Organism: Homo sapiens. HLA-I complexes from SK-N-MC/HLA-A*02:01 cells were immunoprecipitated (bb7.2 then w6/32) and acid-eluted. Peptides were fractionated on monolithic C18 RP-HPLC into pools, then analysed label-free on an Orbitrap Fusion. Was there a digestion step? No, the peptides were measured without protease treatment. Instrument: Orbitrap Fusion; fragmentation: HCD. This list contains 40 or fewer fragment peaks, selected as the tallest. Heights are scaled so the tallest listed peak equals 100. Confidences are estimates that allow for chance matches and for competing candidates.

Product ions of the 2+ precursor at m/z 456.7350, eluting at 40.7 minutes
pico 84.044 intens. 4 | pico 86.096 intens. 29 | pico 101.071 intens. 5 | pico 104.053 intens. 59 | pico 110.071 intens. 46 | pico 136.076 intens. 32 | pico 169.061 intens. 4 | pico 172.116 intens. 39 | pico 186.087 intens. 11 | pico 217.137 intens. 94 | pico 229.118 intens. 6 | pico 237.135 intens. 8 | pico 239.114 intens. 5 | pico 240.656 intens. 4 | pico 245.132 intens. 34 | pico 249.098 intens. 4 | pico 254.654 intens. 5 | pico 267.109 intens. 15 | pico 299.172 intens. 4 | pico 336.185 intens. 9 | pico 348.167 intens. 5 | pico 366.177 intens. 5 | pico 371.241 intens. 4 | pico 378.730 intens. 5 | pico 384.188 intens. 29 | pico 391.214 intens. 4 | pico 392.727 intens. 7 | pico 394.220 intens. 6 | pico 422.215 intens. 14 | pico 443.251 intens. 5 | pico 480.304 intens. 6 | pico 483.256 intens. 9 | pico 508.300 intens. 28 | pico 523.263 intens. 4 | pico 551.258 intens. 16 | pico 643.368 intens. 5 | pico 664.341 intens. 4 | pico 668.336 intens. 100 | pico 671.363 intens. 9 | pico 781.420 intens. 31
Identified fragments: 384.188 is y3 +HEV, 483.256 is y4 +V, 668.336 is y6 +GQ, 781.420 is y7 +L, 391.214 is y7^2, 245.132 is b2 +ML, 229.118 is y2-H2O, 366.177 is y3-H2O, 217.137 is a2, 186.087 is int(GQ), 237.135 is int(VH), 239.114 is int(HE-CO), 249.098 is int(HE-H2O), 267.109 is int(HE), 299.172 is int(LGQ), 422.215 is int(GQVH), 84.044 is immonium E-H2O, 86.096 is immonium L/I, 101.071 is immonium Q, 104.053 is immonium M, 110.071 is immonium H
Suggested sequence: MLGQVHEV [near certain]
Modified residues: none
Chemical formula: C39H65N11O12S
Mass error: +2.1 ppm
Share of listed intensity explained: 72%
Bond coverage: 4 of 7
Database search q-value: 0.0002
From protein: Collagen alpha-1(XVIII) chain (COL18A1, P39060)
Location: 1454-1461
Precursor neutral mass: 911.455 Da
Residues whose order the peaks leave open: G3-Q4, H6-V8